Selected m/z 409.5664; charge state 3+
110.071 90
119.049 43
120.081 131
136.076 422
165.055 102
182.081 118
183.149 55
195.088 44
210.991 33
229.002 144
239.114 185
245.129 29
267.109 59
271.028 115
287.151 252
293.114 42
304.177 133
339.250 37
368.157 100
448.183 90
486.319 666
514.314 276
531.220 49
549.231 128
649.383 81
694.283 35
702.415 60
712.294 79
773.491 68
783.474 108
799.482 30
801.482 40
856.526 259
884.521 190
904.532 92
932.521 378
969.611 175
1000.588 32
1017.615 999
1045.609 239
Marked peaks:
182.081  y1
702.415  b5
801.482  b6
932.521  b7
1045.609  b8
783.474  b6-H2O
773.491  a6
904.532  a7
1017.615  a8
120.081  Imm-F
136.076  Imm-Y
Ranking:
#1 RRNFKVMIY | 99%
Formula: C56H91N17O12S; Calculated monoisotopic mass: 1225.6754 Da; Mass error: +1.6 ppm; Share of listed intensity explained: 43%; Bond coverage: 4 of 8; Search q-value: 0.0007; Species: Homo sapiens; Order not fixed by the main ion series: R1-K5
Likely co-fragmented peptide: FRPLYTHEY, 3+, precursor 409.21. Ions: b2 304.177, y3 448.183, b4 514.314, y4 549.231, y5 712.294

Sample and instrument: The biological material was derived from Homo sapiens. Sample details: material: primary tumor tissue (colon); clinical group: colorectal adenocarcinoma; extract: HLA class I peptides (W6/32 immunoprecipitation). No enzymatic digestion preceded the measurement of these peptides. Instrument | Orbitrap Ascend.